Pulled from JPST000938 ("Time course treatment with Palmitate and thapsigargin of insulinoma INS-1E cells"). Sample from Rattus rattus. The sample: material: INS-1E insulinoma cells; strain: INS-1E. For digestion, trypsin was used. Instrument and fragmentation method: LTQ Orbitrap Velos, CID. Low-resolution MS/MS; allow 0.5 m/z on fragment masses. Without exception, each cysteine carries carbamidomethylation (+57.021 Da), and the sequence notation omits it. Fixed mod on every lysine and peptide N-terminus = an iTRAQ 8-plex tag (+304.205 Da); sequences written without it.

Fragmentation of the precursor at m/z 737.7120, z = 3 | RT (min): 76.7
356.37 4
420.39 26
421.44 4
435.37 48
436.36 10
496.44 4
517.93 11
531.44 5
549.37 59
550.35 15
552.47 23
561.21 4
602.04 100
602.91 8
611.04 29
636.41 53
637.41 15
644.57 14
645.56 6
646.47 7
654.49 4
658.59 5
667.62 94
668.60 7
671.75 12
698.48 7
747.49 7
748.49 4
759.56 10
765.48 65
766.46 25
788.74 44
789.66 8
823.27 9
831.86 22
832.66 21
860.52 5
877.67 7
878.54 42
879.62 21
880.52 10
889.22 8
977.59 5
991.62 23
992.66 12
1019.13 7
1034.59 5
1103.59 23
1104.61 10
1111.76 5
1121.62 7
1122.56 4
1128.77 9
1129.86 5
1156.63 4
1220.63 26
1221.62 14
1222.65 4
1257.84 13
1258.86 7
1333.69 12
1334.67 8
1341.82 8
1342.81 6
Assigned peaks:
| m/z | ion |
|---|---|
| 435.37 | y3 +PYR |
| 549.37 | y4 +N |
| 636.41 | y5 +S |
| 765.48 | y6 +E |
| 878.54 | y7 +L |
| 991.62 | y8 +L |
| 496.44 | y8^2 |
| 420.39 | b1 +D |
| 646.47 | b3 +PE |
| 759.56 | b4 +L |
| 977.59 | b5 +W[Dioxidation] |
| 1034.59 | b6 +G |
| 517.93 | b6^2 |
| 1121.62 | b7 +S |
| 1220.63 | b8 +V |
| 611.04 | b8^2 |
| 1333.69 | b9 +L |
| 667.62 | b9^2 |
| 788.74 | b11^2 +LE |
| 831.86 | b12^2 +S |
| 889.22 | b13^2 +N |
| 1019.13 | b15^2 +PY |
| 531.44 | y4-18 |
| 747.49 | y6-18 |
| 860.52 | y7-18 |
| 1103.59 | b7-18 |
| 602.04 | b8-18^2 |
| 658.59 | b9-18^2 |
| 823.27 | b12-18^2 |
| 421.44 | b1+i |
| 436.36 | y3+i |
| 550.35 | y4+i |
| 637.41 | y5+i |
| 766.46 | y6+i |
| 879.62 | y7+i |
| 992.66 | y8+i |
| 1104.61 | b7-18+i |
| 1122.56 | b7+i |
| 1221.62 | b8+i |
| 1334.67 | b9+i |
First choice: DPELW[Dioxidation]GSVLLESNPYR
Reliability: highly likely
Mods: dioxidation on W5
Elemental formula: C92[13C]7H151N24[15N]O32
Calculated monoisotopic mass: 2210.1162 Da
Mass error: -0.9 ppm
Neutral mass: 2210.114 Da
Order not shown by the fragments: P2-E3, P14-Y15